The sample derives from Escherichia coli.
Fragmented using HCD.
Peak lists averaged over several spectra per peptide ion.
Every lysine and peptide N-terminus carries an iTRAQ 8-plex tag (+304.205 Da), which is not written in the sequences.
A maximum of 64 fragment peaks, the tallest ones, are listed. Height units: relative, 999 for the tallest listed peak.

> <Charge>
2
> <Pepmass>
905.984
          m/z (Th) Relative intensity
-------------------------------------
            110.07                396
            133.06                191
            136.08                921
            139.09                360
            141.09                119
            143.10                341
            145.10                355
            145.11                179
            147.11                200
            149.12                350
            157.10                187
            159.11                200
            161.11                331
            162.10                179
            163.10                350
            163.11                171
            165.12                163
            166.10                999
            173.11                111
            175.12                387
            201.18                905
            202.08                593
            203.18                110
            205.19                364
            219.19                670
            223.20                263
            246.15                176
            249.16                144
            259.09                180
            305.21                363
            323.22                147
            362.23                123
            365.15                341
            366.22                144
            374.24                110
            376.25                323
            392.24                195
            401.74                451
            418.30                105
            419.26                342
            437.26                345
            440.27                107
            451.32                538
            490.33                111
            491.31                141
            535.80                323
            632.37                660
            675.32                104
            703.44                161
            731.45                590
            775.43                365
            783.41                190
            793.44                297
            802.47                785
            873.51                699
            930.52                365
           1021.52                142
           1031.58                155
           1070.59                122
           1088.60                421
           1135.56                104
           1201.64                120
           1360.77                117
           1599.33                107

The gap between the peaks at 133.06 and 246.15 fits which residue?
The gap amounts to 113.09; the matching residue is leucine or isoleucine (L/I) at residue mass 113.08.

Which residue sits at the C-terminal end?
Asparagine (N).

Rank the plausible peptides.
{"GGVNVAAGTGISNYIN": "99%"}

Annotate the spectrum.
133.06 -> y1; 246.15 -> y2; 362.23 -> b1; 419.26 -> b2; 632.37 -> b4; 731.45 -> b5; 802.47 -> b6; 873.51 -> b7; 930.52 -> b8; 1031.58 -> b9; 1088.60 -> b10; 1070.59 -> b10-H2O; 490.33 -> a3; 703.44 -> a5; 365.15 -> internal-SNY; 136.08 -> Imm-Y; 305.21 -> whole tag

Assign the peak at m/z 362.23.
That peak, m/z 362.23, is b1: the first residue (G), charge 1+.

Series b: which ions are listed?
b1, b2, b4, b5, b6, b7, b8, b9 and b10.